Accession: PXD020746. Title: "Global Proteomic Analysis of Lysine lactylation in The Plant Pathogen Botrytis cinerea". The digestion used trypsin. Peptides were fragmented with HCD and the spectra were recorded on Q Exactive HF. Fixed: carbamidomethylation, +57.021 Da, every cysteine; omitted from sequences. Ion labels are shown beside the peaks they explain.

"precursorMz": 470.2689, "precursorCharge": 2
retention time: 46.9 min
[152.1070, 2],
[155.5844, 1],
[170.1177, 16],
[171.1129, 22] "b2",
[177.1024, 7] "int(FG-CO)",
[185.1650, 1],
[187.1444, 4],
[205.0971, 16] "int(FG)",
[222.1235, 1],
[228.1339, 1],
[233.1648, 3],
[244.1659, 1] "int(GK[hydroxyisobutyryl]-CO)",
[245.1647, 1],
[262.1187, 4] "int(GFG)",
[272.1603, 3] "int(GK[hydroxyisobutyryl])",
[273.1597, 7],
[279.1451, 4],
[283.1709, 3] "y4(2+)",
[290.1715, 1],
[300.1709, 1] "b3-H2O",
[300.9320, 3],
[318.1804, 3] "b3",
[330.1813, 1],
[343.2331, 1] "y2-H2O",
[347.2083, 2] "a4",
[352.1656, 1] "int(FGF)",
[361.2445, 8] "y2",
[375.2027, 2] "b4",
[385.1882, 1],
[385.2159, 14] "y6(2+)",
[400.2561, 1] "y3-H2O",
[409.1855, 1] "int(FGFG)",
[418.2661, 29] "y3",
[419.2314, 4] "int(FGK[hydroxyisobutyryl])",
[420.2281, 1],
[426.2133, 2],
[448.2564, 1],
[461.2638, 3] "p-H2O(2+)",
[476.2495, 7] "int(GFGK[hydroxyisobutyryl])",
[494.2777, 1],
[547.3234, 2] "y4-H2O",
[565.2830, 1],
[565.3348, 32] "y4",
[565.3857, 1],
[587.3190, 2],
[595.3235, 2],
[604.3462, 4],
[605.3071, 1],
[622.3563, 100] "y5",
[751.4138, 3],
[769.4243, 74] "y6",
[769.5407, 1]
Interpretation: GLFGFGK[hydroxyisobutyryl]K
Estimated probability: 85%
Molecular formula: C46H70N10O11; Calculated mass: 938.5226 Da; Mass error: +0.7 ppm; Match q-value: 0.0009; Observed mass: 938.523 Da; Order taken from the database: G1-L2, K7-K8